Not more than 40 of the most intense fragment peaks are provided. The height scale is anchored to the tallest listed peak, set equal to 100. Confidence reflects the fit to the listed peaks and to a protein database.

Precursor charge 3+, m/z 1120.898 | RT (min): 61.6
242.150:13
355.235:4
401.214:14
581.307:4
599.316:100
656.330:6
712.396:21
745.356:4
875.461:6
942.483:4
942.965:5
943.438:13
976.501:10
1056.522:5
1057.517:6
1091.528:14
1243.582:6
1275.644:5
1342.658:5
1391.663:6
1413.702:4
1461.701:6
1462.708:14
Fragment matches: 401.214: y3, 599.316: y5, 712.396: y6, 875.461: y7, 976.501: y8, 1091.528: y9, 1275.644: y11, 1461.701: y13, 242.150: b2, 355.235: b3, 656.330: b6, 943.438: b9, 1056.522: b10, 581.307: y5-H2O, 1057.517: b10 iso1
Proposed sequence: [+57.0215]-LALEGDTGELGEVAIM[+15.9949]NLADALDTYIPTPER
Certainty: 40%
Could also be: anything else, 60%
Precursor neutral mass: 3359.672 Da

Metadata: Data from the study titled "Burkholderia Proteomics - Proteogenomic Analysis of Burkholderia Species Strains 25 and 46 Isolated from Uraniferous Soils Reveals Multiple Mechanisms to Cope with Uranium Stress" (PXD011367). Sample species: Burkholderia sp. H5.7(2011). Conditions of this sample: strain: SRS-46; genome: SAMN08567954; material: cells; treatment: untreated (no uranium); dose: 0 µM uranium; time: 1 day; medium: 4 M medium with 0.04% yeast extract. Proteolytic enzyme: trypsin. Spectrometer: Q Exactive.